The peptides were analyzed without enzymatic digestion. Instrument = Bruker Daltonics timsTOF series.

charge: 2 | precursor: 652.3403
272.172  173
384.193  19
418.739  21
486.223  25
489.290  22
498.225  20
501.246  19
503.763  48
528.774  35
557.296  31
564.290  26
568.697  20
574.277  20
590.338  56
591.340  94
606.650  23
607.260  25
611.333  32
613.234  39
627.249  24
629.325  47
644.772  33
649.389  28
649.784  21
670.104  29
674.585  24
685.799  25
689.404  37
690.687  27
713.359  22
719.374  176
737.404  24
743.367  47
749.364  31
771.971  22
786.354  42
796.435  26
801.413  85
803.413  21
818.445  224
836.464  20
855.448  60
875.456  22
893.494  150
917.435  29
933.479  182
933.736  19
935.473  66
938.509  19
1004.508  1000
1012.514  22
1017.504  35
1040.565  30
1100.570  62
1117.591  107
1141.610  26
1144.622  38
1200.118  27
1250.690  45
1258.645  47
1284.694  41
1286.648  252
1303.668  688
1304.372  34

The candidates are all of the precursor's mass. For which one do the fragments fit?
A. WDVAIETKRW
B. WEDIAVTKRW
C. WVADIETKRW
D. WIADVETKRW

Select D (WIADVETKRW).

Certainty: 99%
Peak assignments: a2 272.172; b4 486.223; y3 489.290; y4 590.338; y5 719.374; y6-17 801.413; y6 818.445; y7 933.479; y8 1004.508; y9-17 1100.570; y9 1117.591; parent 1303.668